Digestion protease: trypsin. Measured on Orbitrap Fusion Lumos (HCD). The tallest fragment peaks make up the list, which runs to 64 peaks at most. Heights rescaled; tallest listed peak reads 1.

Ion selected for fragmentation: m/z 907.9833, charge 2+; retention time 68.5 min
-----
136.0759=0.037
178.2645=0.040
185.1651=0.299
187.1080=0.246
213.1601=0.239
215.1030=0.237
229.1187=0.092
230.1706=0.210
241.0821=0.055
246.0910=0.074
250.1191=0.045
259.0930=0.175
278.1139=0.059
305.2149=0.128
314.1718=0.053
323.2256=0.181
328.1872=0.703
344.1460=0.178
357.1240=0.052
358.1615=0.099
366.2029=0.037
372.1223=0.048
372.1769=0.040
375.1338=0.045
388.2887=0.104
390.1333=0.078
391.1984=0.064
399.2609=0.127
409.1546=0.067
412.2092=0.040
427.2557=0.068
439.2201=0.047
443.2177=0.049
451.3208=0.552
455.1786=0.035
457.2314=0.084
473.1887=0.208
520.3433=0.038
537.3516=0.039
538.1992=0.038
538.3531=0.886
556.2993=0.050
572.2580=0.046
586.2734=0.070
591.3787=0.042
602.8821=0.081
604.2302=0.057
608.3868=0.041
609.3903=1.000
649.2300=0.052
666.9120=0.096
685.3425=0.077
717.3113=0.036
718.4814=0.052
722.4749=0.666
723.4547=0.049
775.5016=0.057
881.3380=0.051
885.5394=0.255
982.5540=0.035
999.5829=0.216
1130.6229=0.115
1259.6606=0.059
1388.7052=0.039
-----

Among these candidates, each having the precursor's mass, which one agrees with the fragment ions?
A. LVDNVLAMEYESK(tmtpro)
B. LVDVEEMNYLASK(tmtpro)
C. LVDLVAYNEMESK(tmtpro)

Choice B, LVDVEEMNYLASK(tmtpro). For the b and y ions, the match counts are 4 for A, 14 for B and 4 for C.

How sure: 99%
Peak identities: 451.3208 y1 +K(tmtpro) | 538.3531 y2 +S | 609.3903 y3 +A | 722.4749 y4 +L | 885.5394 y5 +Y | 999.5829 y6 +N | 1130.6229 y7 +M | 1259.6606 y8 +E | 1388.7052 y9 +E | 213.1601 b2 +LV | 328.1872 b3 +D | 427.2557 b4 +V | 556.2993 b5 +E | 685.3425 b6 +E | 520.3433 y2-H2O | 591.3787 y3-H2O | 982.5540 y6-NH3 | 185.1651 a2 | 399.2609 a4 | 187.1080 int VD-CO | 215.1030 int VD | 229.1187 int VE | 241.0821 int EE-H2O | 246.0910 int MN | 250.1191 int NY-CO | 259.0930 int EE | 278.1139 int NY | 314.1718 int VDV | 344.1460 int DVE | 357.1240 int EMN-H2O | 358.1615 int VEE | 372.1223 int EEM-H2O | 375.1338 int EMN | 390.1333 int EEM | 391.1984 int NYL | 409.1546 int MNY | 443.2177 int VDVE | 473.1887 int DVEE | 538.1992 int EMNY | 136.0759 imm Y | 305.2149 tag ion